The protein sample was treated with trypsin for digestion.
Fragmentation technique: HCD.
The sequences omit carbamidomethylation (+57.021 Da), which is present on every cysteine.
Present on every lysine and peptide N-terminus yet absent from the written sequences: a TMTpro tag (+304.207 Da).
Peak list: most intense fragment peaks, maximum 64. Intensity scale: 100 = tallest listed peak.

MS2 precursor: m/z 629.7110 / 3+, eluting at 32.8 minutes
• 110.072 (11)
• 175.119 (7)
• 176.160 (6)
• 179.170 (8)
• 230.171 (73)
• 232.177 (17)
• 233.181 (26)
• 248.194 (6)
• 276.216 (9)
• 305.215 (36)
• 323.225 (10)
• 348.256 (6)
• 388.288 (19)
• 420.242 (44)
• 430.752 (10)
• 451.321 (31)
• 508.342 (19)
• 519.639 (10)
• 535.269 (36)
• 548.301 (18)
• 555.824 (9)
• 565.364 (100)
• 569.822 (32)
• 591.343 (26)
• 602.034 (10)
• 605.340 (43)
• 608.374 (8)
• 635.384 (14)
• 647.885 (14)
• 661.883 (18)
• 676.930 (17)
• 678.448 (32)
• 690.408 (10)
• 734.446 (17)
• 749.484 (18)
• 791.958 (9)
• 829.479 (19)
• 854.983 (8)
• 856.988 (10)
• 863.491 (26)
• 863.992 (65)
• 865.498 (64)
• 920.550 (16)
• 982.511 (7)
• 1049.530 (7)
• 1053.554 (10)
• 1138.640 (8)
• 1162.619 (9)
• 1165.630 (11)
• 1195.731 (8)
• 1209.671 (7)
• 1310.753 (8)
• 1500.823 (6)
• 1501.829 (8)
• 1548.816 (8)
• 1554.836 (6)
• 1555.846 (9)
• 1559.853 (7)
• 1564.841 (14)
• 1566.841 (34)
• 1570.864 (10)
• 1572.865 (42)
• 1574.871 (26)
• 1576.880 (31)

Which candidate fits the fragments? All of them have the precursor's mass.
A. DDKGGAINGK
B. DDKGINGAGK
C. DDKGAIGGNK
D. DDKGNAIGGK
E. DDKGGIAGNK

Answer D: DDKGNAIGGK.

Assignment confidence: 99%
Identified fragments:
305.215 → whole tag
420.242 → b1
451.321 → y1
508.342 → y2
535.269 → b2
565.364 → y3
569.822 → b5++
605.340 → b6++
661.883 → b7++
676.930 → y8++
678.448 → y4
734.446 → y9++
749.484 → y5
920.550 → y7
1138.640 → b5
1209.671 → b6